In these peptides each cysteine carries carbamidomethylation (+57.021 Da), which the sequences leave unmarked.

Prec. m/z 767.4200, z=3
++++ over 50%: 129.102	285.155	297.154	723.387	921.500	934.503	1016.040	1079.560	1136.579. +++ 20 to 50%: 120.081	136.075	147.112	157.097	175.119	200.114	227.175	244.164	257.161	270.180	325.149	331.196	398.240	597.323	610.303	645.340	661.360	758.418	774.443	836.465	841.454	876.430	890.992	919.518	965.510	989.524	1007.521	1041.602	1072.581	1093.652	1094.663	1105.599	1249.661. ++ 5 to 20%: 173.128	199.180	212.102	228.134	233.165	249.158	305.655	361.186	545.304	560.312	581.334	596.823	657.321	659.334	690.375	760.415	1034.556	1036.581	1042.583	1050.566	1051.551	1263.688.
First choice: [Carbamyl]-LLYSVQRPLHEFITAVQSR
Conf.: confident
Also possible: -
Molecular formula: C104H166N30O29; Precursor error: -2.4 ppm; Explained intensity: 35%; Backbone bonds with an ion: 10 of 18; Protein: Condensin-2 complex subunit G2 (NCAPG2, Q86XI2); Organism: Homo sapiens; Precursor neutral mass: 2299.238 Da
Ion assignments: immonium F 120.08 | a1 129.10 | immonium Y 136.08 | b1 157.10 | y1 175.12 | b2 270.18 | y5 560.31 | y6 661.36 | b11(2+) 690.38 | y7 774.44 | y14(2+) 841.45 | y15(2+) 890.99 | y16(2+) 934.50 | y17-NH3(2+) 1007.52 | y17(2+) 1016.04 | y18(2+) 1072.58

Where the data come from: Material from Homo sapiens was analysed. The sample: run type: fraction series; strain: HEK293; material: cells; dose: 1 mg peptide; fraction: 06. The proteins had been digested by trypsin. Note that fragmentation was by HCD.